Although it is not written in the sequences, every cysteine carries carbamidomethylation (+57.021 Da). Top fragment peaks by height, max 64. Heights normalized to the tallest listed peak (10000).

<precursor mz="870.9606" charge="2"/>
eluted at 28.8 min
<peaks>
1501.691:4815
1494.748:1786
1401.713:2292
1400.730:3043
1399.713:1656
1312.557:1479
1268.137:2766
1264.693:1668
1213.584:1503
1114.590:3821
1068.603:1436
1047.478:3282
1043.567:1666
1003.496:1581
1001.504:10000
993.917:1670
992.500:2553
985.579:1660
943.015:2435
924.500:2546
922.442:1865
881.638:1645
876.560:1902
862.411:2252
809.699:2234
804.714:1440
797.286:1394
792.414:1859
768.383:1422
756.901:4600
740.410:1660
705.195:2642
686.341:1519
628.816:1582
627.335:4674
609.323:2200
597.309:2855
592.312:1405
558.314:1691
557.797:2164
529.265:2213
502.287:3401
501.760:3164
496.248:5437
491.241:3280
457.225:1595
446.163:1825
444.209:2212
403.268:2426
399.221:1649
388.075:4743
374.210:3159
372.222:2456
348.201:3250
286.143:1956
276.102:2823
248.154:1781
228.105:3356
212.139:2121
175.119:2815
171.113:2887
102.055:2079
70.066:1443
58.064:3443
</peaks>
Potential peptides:
- DLLDAVLPHLYNETK, probability 90%
Mods: none; Formula: C79H125N19O25; Precursor mass error: -1.6 ppm; Matched intensity: 29%; Cleavages seen: 6 of 14; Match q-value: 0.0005; Measured neutral mass: 1739.907 Da
Fragment annotation: 70.066 [immonium P] | 102.055 [immonium E] | 348.201 [int(LPH)] | 399.221 [int(LDAV)] | 444.209 [y(7)-17^2] | 457.225 [b(4)] | 491.241 [y(4)] | 557.797 [y(9)^2] | 609.323 [b(6)-18] | 627.335 [b(6)] | 740.410 [b(7)] | 756.901 [y(13)^2] | 1001.504 [y(8)] | 1114.590 [y(9)] | 1399.713 [y(12)]

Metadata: The analysed material came from Equus caballus. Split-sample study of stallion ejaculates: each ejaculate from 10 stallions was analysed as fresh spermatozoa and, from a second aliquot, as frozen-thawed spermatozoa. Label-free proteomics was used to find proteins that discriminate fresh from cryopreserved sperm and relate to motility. Sample details: material: spermatozoa; method: reversed-phase UHPLC, positive ESI, Q-TOF, auto MS/MS, label-free. The digesting enzyme was trypsin. Precursor fragmentation: CID.